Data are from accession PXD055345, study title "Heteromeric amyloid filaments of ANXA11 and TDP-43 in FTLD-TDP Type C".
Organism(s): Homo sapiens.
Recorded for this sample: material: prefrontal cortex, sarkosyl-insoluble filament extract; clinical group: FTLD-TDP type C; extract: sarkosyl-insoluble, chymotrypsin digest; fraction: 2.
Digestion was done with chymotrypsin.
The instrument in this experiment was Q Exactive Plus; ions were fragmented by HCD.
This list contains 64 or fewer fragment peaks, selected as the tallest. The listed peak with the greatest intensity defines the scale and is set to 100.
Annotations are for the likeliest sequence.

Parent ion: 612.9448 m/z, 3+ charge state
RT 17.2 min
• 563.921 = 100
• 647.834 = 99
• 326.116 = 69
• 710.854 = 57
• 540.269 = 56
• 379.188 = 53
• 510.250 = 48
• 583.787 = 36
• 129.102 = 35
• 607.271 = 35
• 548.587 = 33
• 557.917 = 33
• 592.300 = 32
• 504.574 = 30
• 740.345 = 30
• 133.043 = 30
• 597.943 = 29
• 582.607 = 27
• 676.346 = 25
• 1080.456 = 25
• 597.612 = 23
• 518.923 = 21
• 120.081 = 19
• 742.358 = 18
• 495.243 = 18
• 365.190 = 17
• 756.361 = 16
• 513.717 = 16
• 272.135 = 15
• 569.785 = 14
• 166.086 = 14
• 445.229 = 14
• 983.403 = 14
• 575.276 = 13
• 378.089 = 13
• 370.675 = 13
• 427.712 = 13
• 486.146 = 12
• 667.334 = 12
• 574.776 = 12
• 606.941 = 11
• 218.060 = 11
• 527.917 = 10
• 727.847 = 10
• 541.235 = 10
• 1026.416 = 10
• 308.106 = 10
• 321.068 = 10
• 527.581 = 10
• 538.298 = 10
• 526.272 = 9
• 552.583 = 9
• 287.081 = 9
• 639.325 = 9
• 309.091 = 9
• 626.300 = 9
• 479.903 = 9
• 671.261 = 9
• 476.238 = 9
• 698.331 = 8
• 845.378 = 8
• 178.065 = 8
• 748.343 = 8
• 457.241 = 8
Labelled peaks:
- y1+ +F, 166.086
- y2+ +C[Carbamidomethyl], 326.116
- y3+ +C[Carbamidomethyl], 486.146
- y5+ +KG, 671.261
- y8+ +PQS, 983.403
- y9+ +P, 1080.456
- b2+ +RD, 272.135
- b6++, 379.188
- b7++ +P, 427.712
- b8++ +P, 476.238
- b9++ +Q, 540.269
- b10++ +S, 583.787
- b11++ +K, 647.834
- b12++ +G, 676.346
- b13++ +C[Carbamidomethyl], 756.361
- y2-H2O+, 308.106
- b5-NH3+, 626.300
- b6-NH3+, 740.345
- b6-NH3++, 370.675
- b10-H2O++, 574.776
- b10-NH3++, 575.276
- b11-NH3++, 639.325
- b12-H2O++, 667.334
- p-H2O+++, 606.941
- p-NH3+++, 607.271
- internal-GC[Carbamidomethyl], 218.060
- internal-C[Carbamidomethyl]C[Carbamidomethyl], 321.068
- internal-GC[Carbamidomethyl]C[Carbamidomethyl], 378.089
- internal-PPQSK, 538.298
- imm F, 120.081
- imm C(cam), 133.043
Peptide: RDRSQNPPQSKGC[Carbamidomethyl]C[Carbamidomethyl]F [near certain]
Theoretical neutral mass: 1835.8155 Da
Mass error: -1.6 ppm
Intensity explained: 50%
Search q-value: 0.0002
Measured neutral mass: 1835.813 Da
Order not fixed by the main ion series: R1-D2, R3-N6